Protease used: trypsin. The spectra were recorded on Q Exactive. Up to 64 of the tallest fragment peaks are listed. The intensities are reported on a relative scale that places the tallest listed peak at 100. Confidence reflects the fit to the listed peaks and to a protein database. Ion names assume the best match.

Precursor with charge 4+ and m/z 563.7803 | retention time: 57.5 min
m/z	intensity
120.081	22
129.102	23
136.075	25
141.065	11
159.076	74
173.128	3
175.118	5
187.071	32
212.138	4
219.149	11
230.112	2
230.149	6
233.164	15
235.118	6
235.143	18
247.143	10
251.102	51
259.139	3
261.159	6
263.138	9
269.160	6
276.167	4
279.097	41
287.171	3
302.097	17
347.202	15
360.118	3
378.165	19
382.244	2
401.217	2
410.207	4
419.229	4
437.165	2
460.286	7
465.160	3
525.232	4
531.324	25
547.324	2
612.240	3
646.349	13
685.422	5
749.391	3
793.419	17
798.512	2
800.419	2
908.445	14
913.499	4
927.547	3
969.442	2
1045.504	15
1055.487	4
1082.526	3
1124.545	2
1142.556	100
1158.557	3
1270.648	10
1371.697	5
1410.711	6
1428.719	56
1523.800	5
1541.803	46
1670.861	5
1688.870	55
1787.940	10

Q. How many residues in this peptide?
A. Peptide length = 20 residues.

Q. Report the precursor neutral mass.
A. Take the m/z, subtract 1.00728, multiply what remains by 4, and you get 2251.092 Da.

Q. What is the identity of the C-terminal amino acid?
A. Arginine, i.e. R.

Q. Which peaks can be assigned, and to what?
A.
| m/z | ion |
|---|---|
| 175.118 | y_1 |
| 276.167 | y_2 |
| 347.202 | y_3 |
| 460.286 | y_4 |
| 531.324 | y_5 |
| 646.349 | y_6 |
| 793.419 | y_7 |
| 908.445 | y_8 |
| 1045.504 | y_9 |
| 1142.556 | y_10 |
| 1270.648 | y_11 |
| 1371.697 | y_12 |
| 1428.719 | y_13 |
| 1541.803 | y_14 |
| 1688.870 | y_15 |
| 1787.940 | y_16 |
| 187.071 | b_2 |
| 302.097 | b_3 |
| 465.160 | b_4 |
| 259.139 | y_2-NH3 |
| 1124.545 | y_10-H2O |
| 1410.711 | y_13-H2O |
| 1523.800 | y_14-H2O |
| 1670.861 | y_15-H2O |
| 159.076 | a_2 |
| 437.165 | a_4 |
| 212.138 | int. TK-H2O |
| 219.149 | int. VF-CO |
| 230.149 | int. TK |
| 233.164 | int. FL-CO |
| 235.118 | int. PH |
| 235.143 | int. YV-CO |
| 247.143 | int. VF |
| 251.102 | int. DY-CO |
| 261.159 | int. FL |
| 263.138 | int. YV |
| 269.160 | int. GTK-H2O |
| 279.097 | int. DY |
| 287.171 | int. GTK |
| 378.165 | int. DYV |
| 410.207 | int. YVF |
| 419.229 | int. FLGT |
| 525.232 | int. DYVF |
| 612.240 | int. PHDFD |
| 120.081 | F immonium |
| 136.075 | Y immonium |

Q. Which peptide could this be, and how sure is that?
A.
* DADYVFLGTKPHDFDALATR	0.99

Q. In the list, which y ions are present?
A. y1, y2, y3, y4, y5, y6, y7, y8, y9, y10, y11, y12, y13, y14, y15 and y16.

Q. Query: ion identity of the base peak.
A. What appears at m/z 1142.556 is y_10, namely the last 10 residues (PHDFDALATR), charge 1+.

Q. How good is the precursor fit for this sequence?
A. The calculated m/z is 563.7800, so the error is +0.5 ppm.

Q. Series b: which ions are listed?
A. b2, b3 and b4.